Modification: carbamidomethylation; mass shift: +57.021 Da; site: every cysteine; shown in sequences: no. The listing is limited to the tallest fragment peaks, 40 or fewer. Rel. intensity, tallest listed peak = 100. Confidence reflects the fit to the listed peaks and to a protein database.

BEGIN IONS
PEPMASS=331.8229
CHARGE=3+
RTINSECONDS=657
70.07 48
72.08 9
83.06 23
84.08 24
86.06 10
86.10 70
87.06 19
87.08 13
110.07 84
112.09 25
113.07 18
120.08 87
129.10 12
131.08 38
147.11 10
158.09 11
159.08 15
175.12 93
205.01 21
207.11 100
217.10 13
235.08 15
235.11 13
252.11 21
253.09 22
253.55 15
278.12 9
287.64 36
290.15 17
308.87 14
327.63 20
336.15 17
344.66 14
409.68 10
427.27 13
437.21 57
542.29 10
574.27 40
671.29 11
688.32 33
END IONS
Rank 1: ASFNHFDR
Confidence: 0.99
Modified residues: none; Precursor mass error: +0.4 ppm; Matched intensity: 67%; Precursor neutral mass: 992.447 Da
Peak annotations:
m/z 207.11: internal-SF-28
m/z 175.12: y1
m/z 120.08: immonium F
m/z 110.07: immonium H
m/z 437.21: y3
m/z 574.27: y4
m/z 131.08: a2
m/z 287.64: y4^2+
m/z 688.32: y5
m/z 112.09: immonium R-17
m/z 252.11: internal-NH
m/z 87.06: immonium N
m/z 336.15: y5-17^2+
m/z 290.15: y2
m/z 159.08: b2
m/z 344.66: y5^2+
m/z 217.10: internal-SF-18
m/z 235.11: internal-SF
m/z 158.09: y1-17
m/z 671.29: y5-17
m/z 409.68: y6-17^2+

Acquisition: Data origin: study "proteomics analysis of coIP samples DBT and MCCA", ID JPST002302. This one is from Mus musculus. Sample details: genotype: wild type; treatment: IgG control pull-down. Enzymatic digestion was performed using trypsin. Run on Q Exactive, fragmented with HCD.